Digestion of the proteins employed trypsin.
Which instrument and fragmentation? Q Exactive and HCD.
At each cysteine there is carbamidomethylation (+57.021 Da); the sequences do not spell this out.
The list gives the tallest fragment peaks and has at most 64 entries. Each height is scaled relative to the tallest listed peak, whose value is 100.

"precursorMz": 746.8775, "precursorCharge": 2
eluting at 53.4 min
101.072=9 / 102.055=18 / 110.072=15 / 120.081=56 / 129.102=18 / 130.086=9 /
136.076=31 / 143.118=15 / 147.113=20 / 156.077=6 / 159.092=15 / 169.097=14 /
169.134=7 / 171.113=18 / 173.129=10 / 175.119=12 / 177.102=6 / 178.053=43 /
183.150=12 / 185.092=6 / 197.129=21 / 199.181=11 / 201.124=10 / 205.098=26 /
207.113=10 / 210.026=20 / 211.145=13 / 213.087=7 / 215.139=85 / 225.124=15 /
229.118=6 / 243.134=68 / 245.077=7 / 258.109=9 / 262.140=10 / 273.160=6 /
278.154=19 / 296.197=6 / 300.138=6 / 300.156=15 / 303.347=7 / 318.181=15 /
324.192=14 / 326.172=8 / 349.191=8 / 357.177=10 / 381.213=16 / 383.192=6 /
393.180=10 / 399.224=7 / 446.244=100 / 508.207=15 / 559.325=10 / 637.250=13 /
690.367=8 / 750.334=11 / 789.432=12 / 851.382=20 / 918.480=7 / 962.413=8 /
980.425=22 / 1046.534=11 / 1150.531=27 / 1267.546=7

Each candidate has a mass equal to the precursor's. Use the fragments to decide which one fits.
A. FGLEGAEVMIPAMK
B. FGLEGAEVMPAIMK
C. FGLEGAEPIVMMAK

A (FGLEGAEVMIPAMK). Matching the b and y ions to the spectrum gives 11 for A, 9 for B and 7 for C.

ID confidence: probable
Annotation: [(147.113, "y1 +K"), (278.154, "y2 +M"), (349.191, "y3 +A"), (446.244, "y4 +P"), (559.325, "y5 +I"), (690.367, "y6 +M"), (789.432, "y7 +V"), (918.480, "y8 +E"), (1046.534, "y10 +GA"), (205.098, "b2 +FG"), (318.181, "b3 +L"), (129.102, "y1-18"), (130.086, "y1-17"), (177.102, "a2"), (258.109, "int EGA"), (300.138, "int PAM"), (300.156, "int GLE"), (357.177, "int GLEG"), (102.055, "imm. E"), (120.081, "imm. F")]